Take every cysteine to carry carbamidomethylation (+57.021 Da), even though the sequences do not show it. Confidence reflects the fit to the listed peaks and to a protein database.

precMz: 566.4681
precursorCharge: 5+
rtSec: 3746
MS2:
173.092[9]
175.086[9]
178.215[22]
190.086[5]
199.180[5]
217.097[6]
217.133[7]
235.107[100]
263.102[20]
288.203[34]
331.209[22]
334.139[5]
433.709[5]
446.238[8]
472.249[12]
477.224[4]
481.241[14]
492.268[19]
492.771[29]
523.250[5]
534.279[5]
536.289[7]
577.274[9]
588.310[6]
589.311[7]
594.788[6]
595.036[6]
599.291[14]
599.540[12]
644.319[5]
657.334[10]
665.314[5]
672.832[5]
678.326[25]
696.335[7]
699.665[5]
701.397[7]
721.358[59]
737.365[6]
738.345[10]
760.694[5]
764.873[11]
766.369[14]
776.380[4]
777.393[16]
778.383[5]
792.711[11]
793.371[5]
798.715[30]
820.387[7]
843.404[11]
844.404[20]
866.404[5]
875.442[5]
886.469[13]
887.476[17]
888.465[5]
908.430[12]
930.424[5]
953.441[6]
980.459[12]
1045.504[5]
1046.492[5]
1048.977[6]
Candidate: DFATPSLHTSDQSPGK(gg)HMVTMDGVR
Conf.: almost certain, 99%
Formula: C118H186N36O41S2
Intensity explained: 52%
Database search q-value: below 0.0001
Neutral mass: 2827.304 Da
Order not shown by the fragments: D1-F2, T9-Q12, G23-R25
Interpreted peaks:
173.092: internal-AT
235.107: a2
263.102: b2
331.209: y3
334.139: b3
446.238: y4
481.241: y12+++
523.250: y9++
534.279: internal-PGK(gg)H
577.274: y5
644.319: y10++
672.832: y11++
678.326: y6
699.665: y18+++
721.358: y12++
737.365: y19+++
764.873: y13++
766.369: y20+++
777.393: y7
798.715: y21+++
820.387: y14-NH3++
908.430: y8
980.459: y17++
1045.504: y9
1048.977: y18++
Further peaks fit a co-eluting peptide: FPGQLNADLR, 2+, precursor 565.80. Ions: y2 288.203, y5 588.310, b6 657.334, y6 701.397, b8 843.404

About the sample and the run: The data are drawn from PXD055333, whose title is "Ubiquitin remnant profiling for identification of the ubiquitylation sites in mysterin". The origin of the sample is Homo sapiens. Sample details: strain: HEK293T; material: cells; genotype: mysterin RZ finger mutant (H4509A) overexpression; extract: K-ε-GG ubiquitin remnant peptide enrichment. Proteolysis: trypsin. Fragmentation: HCD; instrument: Orbitrap Fusion Lumos.